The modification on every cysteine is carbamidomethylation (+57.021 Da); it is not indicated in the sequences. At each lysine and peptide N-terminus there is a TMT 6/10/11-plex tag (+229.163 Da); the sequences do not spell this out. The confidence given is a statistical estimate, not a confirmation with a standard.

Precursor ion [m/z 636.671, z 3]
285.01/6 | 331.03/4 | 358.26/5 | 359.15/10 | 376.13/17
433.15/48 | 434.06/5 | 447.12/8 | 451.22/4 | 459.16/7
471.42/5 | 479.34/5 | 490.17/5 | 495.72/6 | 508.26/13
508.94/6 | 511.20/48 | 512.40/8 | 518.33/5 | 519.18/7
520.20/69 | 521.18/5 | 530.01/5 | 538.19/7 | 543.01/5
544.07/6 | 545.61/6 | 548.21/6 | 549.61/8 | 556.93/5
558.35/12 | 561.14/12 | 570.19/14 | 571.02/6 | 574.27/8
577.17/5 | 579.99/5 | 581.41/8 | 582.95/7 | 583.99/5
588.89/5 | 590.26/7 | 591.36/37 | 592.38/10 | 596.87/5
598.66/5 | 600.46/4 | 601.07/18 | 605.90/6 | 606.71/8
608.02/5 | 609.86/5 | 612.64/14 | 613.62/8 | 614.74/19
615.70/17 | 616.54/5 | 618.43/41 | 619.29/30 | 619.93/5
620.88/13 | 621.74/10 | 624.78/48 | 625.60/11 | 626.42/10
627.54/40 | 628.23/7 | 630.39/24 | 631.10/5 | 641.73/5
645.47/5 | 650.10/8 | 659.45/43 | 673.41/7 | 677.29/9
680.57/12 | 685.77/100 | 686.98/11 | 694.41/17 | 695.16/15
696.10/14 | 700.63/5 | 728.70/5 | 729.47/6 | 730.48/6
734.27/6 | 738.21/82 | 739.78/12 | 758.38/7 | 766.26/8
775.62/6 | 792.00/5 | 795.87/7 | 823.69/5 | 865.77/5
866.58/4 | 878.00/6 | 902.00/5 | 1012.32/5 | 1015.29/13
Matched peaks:
376.13,y1 +K
433.15,y2 +G
520.20,y3 +S
591.36,y4 +A
447.12,y7++ +TNS
1015.29,b7
508.26,b7++
659.45,b10++ +TNS
738.21,b12++ +AS
359.15,y1-NH3
549.61,b8-H2O++
606.71,b9-H2O++
685.77,b11-H2O++
434.06,y2 13C
521.18,y3 13C
592.38,y4 13C
Leading candidate: DELADEITNSASGK
Assignment confidence: 0.99
Mods: only the fixed ones; Formula: C74[13C]8H136N18[15N]2O31; Species: Homo sapiens; Precursor neutral mass: 1906.991 Da; Stretches of unproven order: D1-I7, T8-S10

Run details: Derived from Homo sapiens. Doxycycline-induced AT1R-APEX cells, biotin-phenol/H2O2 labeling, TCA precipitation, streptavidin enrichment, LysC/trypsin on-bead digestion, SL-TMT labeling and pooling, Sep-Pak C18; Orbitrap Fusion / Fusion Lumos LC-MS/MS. Recorded for this sample: material: cells (streptavidin-enriched proximity-labeled proteins); genotype: doxycycline-inducible AT1R-APEX overexpression; extract: biotin-streptavidin enrichment; method: TMT multiplexed labeling, Orbitrap. The enzyme used for digestion was trypsin. Fragmentation by CID. Fragment m/z values are accurate only to about 0.5.